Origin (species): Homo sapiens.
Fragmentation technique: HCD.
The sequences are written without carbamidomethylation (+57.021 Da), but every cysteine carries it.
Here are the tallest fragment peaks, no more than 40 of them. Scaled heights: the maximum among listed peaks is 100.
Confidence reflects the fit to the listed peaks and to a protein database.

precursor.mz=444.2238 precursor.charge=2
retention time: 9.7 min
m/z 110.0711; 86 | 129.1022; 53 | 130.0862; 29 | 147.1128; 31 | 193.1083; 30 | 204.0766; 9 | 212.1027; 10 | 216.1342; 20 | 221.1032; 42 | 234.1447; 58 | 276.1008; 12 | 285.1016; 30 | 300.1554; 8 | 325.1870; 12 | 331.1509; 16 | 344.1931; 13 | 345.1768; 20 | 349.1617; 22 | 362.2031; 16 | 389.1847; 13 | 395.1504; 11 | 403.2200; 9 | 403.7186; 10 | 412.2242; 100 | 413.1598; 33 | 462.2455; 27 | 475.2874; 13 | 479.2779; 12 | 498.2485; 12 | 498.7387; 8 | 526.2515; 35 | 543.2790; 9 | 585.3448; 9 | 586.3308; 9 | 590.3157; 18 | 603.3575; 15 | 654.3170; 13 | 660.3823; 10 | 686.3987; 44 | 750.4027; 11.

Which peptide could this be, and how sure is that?
HM[Oxidation]QLQSK, 99%

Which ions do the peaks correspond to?
147.1128 → y1
234.1447 → y2
362.2031 → y3
475.2874 → y4
285.1016 → b2
413.1598 → b3
129.1022 → y1-H2O
130.0862 → y1-NH3
216.1342 → y2-H2O
344.1931 → y3-H2O
345.1768 → y3-NH3
221.1032 → b2-CH4SO
349.1617 → b3-CH4SO
395.1504 → b3-H2O
462.2455 → b4-CH4SO
412.2242 → precursor-CH4SO++
276.1008 → int(M[Oxidation]Q)
389.1847 → int(M[Oxidation]QL)
110.0711 → Imm-H

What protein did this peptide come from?
Beta-soluble NSF attachment protein (NAPB, Q9H115), residues 72 to 78.

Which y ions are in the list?
y1, y2, y3 and y4.